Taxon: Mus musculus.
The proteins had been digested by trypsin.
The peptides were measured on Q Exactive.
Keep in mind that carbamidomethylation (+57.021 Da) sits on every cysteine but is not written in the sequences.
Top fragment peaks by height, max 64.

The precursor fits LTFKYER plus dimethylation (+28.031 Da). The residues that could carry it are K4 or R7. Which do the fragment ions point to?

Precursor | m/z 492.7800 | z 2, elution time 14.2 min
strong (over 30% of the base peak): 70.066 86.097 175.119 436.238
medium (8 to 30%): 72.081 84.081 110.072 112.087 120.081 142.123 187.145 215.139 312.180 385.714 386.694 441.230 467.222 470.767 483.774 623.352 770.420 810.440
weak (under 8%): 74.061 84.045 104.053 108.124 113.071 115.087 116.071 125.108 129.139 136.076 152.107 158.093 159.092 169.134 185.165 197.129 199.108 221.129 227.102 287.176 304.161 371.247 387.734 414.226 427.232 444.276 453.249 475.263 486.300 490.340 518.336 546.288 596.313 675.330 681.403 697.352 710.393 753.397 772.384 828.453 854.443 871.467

The peptide is LTFK[Dimethyl]YER; the site is K4. Ion evidence (y1 at 175.119, y3 at 467.222 and b6 at 810.440) fits K4, not R7.

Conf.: fairly confident
Fragment annotation:
- y1, 175.119
- y2, 304.161
- y3, 467.222
- y4, 623.352
- y4²⁺, 312.180
- y5, 770.420
- y5²⁺, 385.714
- y6, 871.467
- y6²⁺, 436.238
- b2, 215.139
- b4, 518.336
- b5, 681.403
- b6, 810.440
- y1-NH3, 158.093
- y5-NH3, 753.397
- y6-NH3, 854.443
- y6-H2O²⁺, 427.232
- b2-H2O, 197.129
- a2, 187.145
- a4, 490.340
- prec-H2O²⁺, 483.774
- internal-FK[Dimethyl]YE, 596.313
- imm T, 74.061
- imm E-H2O, 84.045
- imm L/I, 86.097
- imm R-NH3, 112.087
- imm F, 120.081
- imm Y, 136.076